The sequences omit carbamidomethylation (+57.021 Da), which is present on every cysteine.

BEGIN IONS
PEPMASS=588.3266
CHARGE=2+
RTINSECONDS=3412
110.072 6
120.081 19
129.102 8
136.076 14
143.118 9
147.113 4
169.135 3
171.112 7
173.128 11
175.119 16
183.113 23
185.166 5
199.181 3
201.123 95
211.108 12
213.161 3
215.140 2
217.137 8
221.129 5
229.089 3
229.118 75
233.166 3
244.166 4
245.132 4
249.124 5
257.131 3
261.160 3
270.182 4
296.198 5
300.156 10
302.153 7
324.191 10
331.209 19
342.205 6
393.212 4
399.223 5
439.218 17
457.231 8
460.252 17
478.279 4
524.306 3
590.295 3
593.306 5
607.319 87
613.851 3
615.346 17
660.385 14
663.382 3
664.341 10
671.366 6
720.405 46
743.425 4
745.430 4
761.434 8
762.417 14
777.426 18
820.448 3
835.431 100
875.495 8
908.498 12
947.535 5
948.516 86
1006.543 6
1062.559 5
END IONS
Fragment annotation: {"a2+": 201.123, "b2+": 229.118, "y3+": 331.209, "imm. F": 120.081, "y7+": 777.426, "y1+": 175.119, "b2-H2O+": 211.108, "b3+": 300.156, "y6+": 664.341, "y10+": 1062.559, "y9+": 947.535, "y5+": 593.306, "b4+": 399.223, "y4+": 478.279}
Interpretation: IN[Deamidated]AVLADFVGR
Certainty: confident
Alternatives: -
Molecular formula: C53H86N14O16
Mass error: +3.4 ppm
Matched intensity: 32%
Backbone bonds with an ion: 9 of 10
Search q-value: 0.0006
Neutral mass: 1174.639 Da
Order taken from the database: V9-G10

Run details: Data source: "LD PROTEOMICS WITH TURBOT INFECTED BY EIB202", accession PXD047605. The material is from Scophthalmus maximus. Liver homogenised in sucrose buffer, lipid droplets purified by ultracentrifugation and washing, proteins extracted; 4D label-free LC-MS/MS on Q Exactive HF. Recorded for this sample: material: liver lipid droplets; time: 48 hours post-injection; treatment: PBS injection (control). enzyme=trypsin. Mass spectrometer: Q Exactive HF. Fragmentation method: HCD.